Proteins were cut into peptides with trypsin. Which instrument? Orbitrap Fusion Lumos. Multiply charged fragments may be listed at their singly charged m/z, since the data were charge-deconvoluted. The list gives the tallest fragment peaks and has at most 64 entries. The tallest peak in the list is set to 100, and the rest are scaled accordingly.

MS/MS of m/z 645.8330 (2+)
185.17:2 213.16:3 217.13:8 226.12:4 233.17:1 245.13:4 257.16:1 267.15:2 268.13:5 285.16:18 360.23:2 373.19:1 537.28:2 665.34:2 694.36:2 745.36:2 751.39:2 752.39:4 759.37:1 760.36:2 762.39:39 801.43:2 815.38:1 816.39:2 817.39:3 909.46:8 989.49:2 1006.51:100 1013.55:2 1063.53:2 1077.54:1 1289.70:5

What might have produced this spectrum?
NGLPFPQQFSR [high]

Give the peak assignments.
int. PF-28: 217.13
int. PQ: 226.12
int. PF: 245.13
a3: 257.16
b3-18: 267.15
b3-17: 268.13
b3: 285.16
y6-17^2: 373.19
y4: 537.28
y5: 665.34
y6-17: 745.36
y6: 762.39
y7: 909.46
y8-17: 989.49
y8: 1006.51